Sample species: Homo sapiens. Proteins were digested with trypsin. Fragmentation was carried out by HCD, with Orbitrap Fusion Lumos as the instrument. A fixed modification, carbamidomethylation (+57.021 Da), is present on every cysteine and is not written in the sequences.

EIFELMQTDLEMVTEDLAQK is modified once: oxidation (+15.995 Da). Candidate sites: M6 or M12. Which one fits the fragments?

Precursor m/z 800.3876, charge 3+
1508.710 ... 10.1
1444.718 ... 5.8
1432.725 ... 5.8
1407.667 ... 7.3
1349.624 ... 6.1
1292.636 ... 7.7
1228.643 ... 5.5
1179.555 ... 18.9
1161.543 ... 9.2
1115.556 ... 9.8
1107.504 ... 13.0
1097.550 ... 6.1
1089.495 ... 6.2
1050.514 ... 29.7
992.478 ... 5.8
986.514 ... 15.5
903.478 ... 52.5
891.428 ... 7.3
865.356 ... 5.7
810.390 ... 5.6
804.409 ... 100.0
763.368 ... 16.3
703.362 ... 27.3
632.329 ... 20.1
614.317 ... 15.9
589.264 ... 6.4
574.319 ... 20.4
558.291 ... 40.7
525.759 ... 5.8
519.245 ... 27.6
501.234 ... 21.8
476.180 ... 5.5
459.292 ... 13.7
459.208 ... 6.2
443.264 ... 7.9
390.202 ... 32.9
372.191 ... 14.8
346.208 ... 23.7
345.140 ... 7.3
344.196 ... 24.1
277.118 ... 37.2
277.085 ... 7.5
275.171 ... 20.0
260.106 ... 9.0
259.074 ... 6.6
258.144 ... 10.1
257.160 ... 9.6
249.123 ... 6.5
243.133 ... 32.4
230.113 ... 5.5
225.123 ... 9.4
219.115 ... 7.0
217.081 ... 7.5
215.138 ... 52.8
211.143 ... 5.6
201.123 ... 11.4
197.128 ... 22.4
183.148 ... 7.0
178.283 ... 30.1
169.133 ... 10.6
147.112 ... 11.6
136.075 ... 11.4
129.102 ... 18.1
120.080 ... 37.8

M12 bears the modification, and the peptide is EIFELMQTDLEM[Oxidation]VTEDLAQK. The fragment evidence, b6 at 763.368, y9 at 1050.514 and y10 at 1179.555, agrees with M12 but not with M6.

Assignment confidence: confident
Identified fragments: Imm-F = 120.080, y1-18 = 129.102, y1 = 147.112, VT internal = 201.123, a2 = 215.138, TD internal = 217.081, b2-18 = 225.123, QT internal = 230.113, b2 = 243.133, FE-28 internal = 249.123, y2-18 = 257.160, y2-17 = 258.144, EM[Oxidation]-18 internal = 259.074, MQ internal = 260.106, y2 = 275.171, EM[Oxidation] internal = 277.085, FE internal = 277.118, QTD internal = 345.140, y3 = 346.208, b3-18 = 372.191, b3 = 390.202, TDLE internal = 459.208, y4 = 459.292, MQTD internal = 476.180, b4-18 = 501.234, b4 = 519.245, y9^2 = 525.759, y5 = 574.319, b5-18 = 614.317, b5 = 632.329, y6 = 703.362, b6 = 763.368, y7 = 804.409, b7 = 891.428, y8 = 903.478, y9-64 = 986.514, b8 = 992.478, y9 = 1050.514, b9-18 = 1089.495, b9 = 1107.504, y10-64 = 1115.556, y10-18 = 1161.543, y10 = 1179.555, y11-64 = 1228.643, y11 = 1292.636, b11 = 1349.624, y12 = 1407.667, y13-64 = 1444.718, y13 = 1508.710